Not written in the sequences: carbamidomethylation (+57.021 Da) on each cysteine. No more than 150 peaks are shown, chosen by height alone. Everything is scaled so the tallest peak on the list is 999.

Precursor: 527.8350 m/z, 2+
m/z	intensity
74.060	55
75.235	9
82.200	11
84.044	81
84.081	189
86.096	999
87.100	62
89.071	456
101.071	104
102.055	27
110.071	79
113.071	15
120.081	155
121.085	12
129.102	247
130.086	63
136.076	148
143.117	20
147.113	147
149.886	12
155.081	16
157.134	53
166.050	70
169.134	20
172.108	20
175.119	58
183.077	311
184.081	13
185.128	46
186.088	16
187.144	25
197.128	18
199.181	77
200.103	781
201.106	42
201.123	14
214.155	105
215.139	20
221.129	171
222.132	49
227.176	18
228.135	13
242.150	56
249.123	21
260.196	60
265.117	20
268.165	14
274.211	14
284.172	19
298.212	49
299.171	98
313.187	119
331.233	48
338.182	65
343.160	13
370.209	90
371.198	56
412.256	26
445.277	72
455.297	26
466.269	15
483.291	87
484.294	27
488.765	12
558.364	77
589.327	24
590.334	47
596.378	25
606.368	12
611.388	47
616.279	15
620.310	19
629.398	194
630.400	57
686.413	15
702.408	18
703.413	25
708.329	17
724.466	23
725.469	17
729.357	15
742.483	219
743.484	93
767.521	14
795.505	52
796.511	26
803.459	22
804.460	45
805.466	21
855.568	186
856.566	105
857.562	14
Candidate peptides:
  AQIIALNALK, 0.99
Modified residues: none; Share of listed intensity explained: 68%; Bond coverage: 8 of 9; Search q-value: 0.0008; Precursor neutral mass: 1053.655 Da
Fragment annotation: 147.113 = y1, 260.196 = y2, 331.233 = y3, 445.277 = y4, 558.364 = y5, 629.398 = y6, 742.483 = y7, 855.568 = y8, 200.103 = b2, 313.187 = b3, 129.102 = y1-H2O, 130.086 = y1-NH3, 183.077 = b2-NH3, 172.108 = a2, 157.134 = internal IA-CO, 185.128 = internal IA, 186.088 = internal NA, 199.181 = internal II-CO, 214.155 = internal QI-CO, 227.176 = internal II, 228.135 = internal LN, 242.150 = internal QI, 298.212 = internal IIA, 299.171 = internal ALN, 370.209 = internal ALNA, 412.256 = internal IALN, 84.044 = immonium Q-NH3, 84.081 = immonium K-NH3, 86.096 = immonium L/I, 101.071 = immonium Q, 87.100 = immonium L/I isotope, 184.081 = b2-NH3 isotope, 201.106 = b2 isotope, 630.400 = y6 isotope, 743.484 = y7 isotope, 856.566 = y8 isotope, 857.562 = y8 2nd isotope

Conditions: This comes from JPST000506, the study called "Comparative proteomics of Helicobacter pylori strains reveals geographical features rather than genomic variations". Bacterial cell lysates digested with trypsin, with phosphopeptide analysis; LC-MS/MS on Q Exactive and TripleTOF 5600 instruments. Sample details: organism: Helicobacter pylori. For digestion, trypsin was used.